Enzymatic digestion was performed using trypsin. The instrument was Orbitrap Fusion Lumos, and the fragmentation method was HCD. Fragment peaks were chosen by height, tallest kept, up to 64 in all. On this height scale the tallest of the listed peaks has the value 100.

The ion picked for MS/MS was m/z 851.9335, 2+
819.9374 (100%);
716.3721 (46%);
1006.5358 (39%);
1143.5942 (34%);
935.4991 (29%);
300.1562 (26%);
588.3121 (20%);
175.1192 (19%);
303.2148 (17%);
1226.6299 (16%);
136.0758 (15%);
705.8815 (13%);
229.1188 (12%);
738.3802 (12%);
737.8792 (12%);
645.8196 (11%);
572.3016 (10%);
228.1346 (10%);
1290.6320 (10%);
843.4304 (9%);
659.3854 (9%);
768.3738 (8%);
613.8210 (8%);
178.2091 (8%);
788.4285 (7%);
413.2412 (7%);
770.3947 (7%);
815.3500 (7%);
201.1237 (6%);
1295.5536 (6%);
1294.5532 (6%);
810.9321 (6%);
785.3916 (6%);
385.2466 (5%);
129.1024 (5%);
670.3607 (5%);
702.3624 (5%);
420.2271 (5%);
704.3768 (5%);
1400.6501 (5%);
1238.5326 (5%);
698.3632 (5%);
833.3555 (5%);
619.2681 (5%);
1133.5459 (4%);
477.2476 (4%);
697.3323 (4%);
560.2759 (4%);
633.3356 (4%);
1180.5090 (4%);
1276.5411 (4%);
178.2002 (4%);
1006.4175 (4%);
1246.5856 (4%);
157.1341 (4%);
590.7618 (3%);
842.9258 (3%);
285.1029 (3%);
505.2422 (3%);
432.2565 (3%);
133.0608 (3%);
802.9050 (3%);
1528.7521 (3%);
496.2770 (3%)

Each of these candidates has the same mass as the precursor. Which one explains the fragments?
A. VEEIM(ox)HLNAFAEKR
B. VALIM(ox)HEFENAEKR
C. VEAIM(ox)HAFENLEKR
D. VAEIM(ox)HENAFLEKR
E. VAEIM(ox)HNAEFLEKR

VEAIM(ox)HAFENLEKR, candidate C. Ion matches (b and y): 7 for A, 5 for B, 21 for C, 15 for D and 15 for E.

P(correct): 0.99
Assignments:
y1: 175.1192
a2: 201.1237
int NL: 228.1346
b2: 229.1188
int M(ox)H: 285.1029
b3: 300.1562
y2: 303.2148
a4: 385.2466
b4: 413.2412
y3: 432.2565
b5-CH4SO: 496.2770
b5: 560.2759
y9++: 572.3016
y10-CH4SO++: 613.8210
b6-CH4SO: 633.3356
y10++: 645.8196
y5: 659.3854
y11-CH4SO++: 670.3607
b6: 697.3323
y11++: 702.3624
b7-CH4SO: 704.3768
y12-CH4SO++: 705.8815
y12++: 737.8792
y12++ 13C: 738.3802
b7: 768.3738
y6: 788.4285
prec-CH4SO++: 819.9374
prec-H2O++: 842.9258
y7: 935.4991
y8: 1006.5358
y9: 1143.5942
y10-CH4SO: 1226.6299
y10: 1290.6320
b12: 1400.6501
b13: 1528.7521